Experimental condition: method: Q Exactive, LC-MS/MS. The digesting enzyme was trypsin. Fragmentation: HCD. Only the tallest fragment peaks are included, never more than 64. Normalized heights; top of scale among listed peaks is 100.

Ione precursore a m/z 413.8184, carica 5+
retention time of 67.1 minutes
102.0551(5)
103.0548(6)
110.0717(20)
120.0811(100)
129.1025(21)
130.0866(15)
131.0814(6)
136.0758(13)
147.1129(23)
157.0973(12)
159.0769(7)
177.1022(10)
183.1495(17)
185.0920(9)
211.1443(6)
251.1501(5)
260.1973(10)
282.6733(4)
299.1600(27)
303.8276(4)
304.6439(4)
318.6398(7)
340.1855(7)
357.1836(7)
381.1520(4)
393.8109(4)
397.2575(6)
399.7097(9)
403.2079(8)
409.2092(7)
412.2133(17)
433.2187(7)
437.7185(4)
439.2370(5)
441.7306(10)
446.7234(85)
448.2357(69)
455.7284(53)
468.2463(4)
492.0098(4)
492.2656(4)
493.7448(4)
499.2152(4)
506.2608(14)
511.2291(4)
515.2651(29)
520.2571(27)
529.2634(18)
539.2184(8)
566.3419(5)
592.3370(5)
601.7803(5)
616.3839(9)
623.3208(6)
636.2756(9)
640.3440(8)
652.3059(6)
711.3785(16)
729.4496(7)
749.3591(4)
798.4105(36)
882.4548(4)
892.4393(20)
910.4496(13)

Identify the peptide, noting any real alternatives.
VQRHASSGSFLPSANEHLK (confidence 99%)

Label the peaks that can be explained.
{"imm F": 120.0811, "b9-H2O++": 446.7234, "y8++": 448.2357, "b9++": 455.7284, "y7+": 798.4105, "y8+++": 299.1600, "b10-H2O++": 520.2571, "y1+": 147.1129, "y1-H2O+": 129.1025, "b9-H2O+": 892.4393, "imm H": 110.0717, "b10++": 529.2634, "internal-LP-CO": 183.1495, "b8++": 412.2133, "y6+": 711.3785, "y1-NH3+": 130.0866, "b9+": 910.4496, "internal-PS-CO": 157.0973, "y2+": 260.1973, "internal-PS": 185.0920, "internal-PSANEH": 636.2756, "y7++": 399.7097, "b8-H2O++": 403.2079, "y5+": 640.3440, "b6++": 340.1855, "internal-AS": 159.0769, "internal-AS-CO": 131.0814, "y3+": 397.2575, "internal-LP": 211.1443, "y5-NH3+": 623.3208, "internal-HL": 251.1501, "imm E": 102.0551, "b5+": 592.3370, "internal-PSANE": 499.2152, "a9+": 882.4548, "internal-NEH": 381.1520}

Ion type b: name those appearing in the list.
b5, b6, b8, b9 and b10.

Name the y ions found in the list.
y1, y2, y3, y5, y6, y7 and y8.

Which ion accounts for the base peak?
Peak m/z 120.0811 -> imm F: the immonium ion of phenylalanine.